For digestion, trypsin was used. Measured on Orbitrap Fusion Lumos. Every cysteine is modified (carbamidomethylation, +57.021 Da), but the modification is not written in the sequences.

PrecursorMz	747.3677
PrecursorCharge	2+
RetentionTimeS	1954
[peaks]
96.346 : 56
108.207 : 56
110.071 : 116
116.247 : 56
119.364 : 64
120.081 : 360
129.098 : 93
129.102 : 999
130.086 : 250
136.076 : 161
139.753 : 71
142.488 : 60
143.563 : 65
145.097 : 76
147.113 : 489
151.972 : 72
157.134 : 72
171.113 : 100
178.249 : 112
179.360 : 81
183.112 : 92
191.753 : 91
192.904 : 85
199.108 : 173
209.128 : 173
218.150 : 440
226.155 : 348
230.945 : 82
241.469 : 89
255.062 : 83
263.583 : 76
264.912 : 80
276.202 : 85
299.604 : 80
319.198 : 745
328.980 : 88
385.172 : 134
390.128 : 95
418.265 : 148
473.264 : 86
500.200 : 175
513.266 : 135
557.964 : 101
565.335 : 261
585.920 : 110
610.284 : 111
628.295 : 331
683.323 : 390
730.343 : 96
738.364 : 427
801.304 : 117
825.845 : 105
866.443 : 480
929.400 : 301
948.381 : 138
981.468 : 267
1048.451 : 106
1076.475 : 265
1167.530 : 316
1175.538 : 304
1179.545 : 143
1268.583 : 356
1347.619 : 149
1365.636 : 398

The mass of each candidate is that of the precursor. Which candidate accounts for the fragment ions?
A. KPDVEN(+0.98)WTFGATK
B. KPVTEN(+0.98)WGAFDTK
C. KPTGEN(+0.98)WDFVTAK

Pick C, KPTGEN(+0.98)WDFVTAK. Matched b and y fragment ions: 8 for A, 6 for B and 18 for C.

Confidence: 0.99
Identified fragments:
147.113: y1
218.150: y2
319.198: y3
418.265: y4
565.335: y5
866.443: y7
981.468: y8
1167.530: y10
1268.583: y11
1365.636: y12
683.323: y12^2
226.155: b2
513.266: b5
628.295: b6
929.400: b8
1076.475: b9
1175.538: b10
1347.619: b12
129.102: y1-H2O
130.086: y1-NH3
209.128: b2-NH3
610.284: b6-H2O
738.364: parent-H2O^2
171.113: int. PT-CO
199.108: int. PT
385.172: int. PTGE
500.200: int. PTGEN(+0.98)
120.081: imm. F